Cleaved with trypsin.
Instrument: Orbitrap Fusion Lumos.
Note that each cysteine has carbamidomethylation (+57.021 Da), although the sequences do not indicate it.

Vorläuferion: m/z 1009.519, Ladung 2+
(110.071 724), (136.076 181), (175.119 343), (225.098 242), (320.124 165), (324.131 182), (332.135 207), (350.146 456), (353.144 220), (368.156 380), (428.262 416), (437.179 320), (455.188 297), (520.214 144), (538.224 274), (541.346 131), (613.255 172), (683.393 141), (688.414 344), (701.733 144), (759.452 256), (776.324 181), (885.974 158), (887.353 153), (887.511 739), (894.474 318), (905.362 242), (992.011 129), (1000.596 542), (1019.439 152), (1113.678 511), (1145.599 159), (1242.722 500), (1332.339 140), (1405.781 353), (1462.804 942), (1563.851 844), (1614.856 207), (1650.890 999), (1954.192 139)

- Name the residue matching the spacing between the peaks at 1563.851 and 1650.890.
  The peaks are 87.039 apart, matching serine (S) with residue mass 87.032.

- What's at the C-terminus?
  Arginine, written R.

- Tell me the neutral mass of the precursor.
  Neutral mass: 2017.023 Da; formula: (m/z − 1.00728) × 2.

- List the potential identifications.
  ETHSTGYELIQAFLGPVR (confident)

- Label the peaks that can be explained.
  175.119 is y1 +R, 428.262 is y4 +GPV, 541.346 is y5 +L, 688.414 is y6 +F, 759.452 is y7 +A, 887.511 is y8 +Q, 1000.596 is y9 +I, 1113.678 is y10 +L, 1242.722 is y11 +E, 1405.781 is y12 +Y, 1462.804 is y13 +G, 1563.851 is y14 +T, 1650.890 is y15 +S, 894.474 is y16(2+) +H, 368.156 is b3 +ETH, 455.188 is b4 +S, 613.255 is b6 +TG, 776.324 is b7 +Y, 905.362 is b8 +E, 350.146 is b3-H2O, 437.179 is b4-H2O, 538.224 is b5-H2O, 887.353 is b8-H2O, 225.098 is HS internal, 110.071 is immonium H, 136.076 is immonium Y

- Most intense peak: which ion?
  m/z 1650.890 is assigned as y15, that is, the last 15 residues (STGYELIQAFLGPVR), charge 1+.